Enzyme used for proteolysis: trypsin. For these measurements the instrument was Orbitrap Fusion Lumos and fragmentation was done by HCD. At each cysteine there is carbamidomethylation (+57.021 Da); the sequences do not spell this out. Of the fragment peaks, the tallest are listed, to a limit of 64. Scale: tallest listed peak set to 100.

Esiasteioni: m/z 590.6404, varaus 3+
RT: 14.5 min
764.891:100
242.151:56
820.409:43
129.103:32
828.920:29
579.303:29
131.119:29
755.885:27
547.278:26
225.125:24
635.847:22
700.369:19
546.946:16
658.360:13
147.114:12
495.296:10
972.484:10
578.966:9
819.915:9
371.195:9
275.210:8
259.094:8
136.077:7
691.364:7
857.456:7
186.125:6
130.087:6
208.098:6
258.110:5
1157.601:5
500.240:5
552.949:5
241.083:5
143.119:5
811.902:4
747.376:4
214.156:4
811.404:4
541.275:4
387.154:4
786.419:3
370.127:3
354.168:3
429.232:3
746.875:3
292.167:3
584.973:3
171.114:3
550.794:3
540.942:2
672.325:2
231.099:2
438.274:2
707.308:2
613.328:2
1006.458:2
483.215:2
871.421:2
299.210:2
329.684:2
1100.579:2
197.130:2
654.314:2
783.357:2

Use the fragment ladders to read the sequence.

The neutral mass of the precursor (m/z 590.6404, 3+) is 1768.899 Da.

y-ion series, C-terminus onward, starting at 19.018 (water plus a proton):
y1 147.114: +128.096 = K
y2 275.210: +128.096 = K
y3 438.274: +163.064 = Y
y4 495.296: +57.022 = G
y5 658.360: +163.064 = Y
y6 786.419: +128.059 = Q
y7 857.456: +71.037 = A
y8 972.484: +115.028 = D
y9 1100.579: +128.095 = K
y10 1157.601: +57.022 = G
Last y ion to MH+: 612.31 = an open gap

b series (read from the N-terminus; start 1.007, a proton):
b2 242.151: +241.144 = maybe L/I + Q; order not shown
b3 371.195: +129.044 = E
b4 500.240: +129.045 = E
b5 613.328: +113.088 = L/I

From these steps alone: (241.144 Da)EELGKDAQYGYKK. I and L are not distinguished.

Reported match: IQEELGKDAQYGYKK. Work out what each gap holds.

IQ accounts for the 241.144 gap (calc. 241.143).
The peptide's calculated mass is 1768.900 Da.

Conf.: 99%
Interpreted peaks: y1 147.114; y2 275.210; y3 438.274; y4 495.296; y5 658.360; y5++ 329.684; y6 786.419; y7 857.456; y7++ 429.232; y8 972.484; y9 1100.579; y9++ 550.794; y10 1157.601; y10++ 579.303; y11++ 635.847; y12++ 700.369; y13++ 764.891; y14++ 828.920; y14+++ 552.949; b2 242.151; b3 371.195; b4 500.240; b5 613.328; y1-H2O 129.103; y1-NH3 130.087; y12-H2O++ 691.364; y13-H2O++ 755.885; y14-H2O++ 819.915; y14-NH3++ 820.409; b2-NH3 225.125; b3-NH3 354.168; b4-NH3 483.215; a2 214.156; precursor-NH3+++ 584.973; int LG-CO 143.119; int LG 171.114; int GK 186.125; int EE-CO 231.099; int EE-H2O 241.083; int QE 258.110; int EE 259.094; int YK 292.167; int LGK 299.210; int QEE 387.154; immonium Y 136.077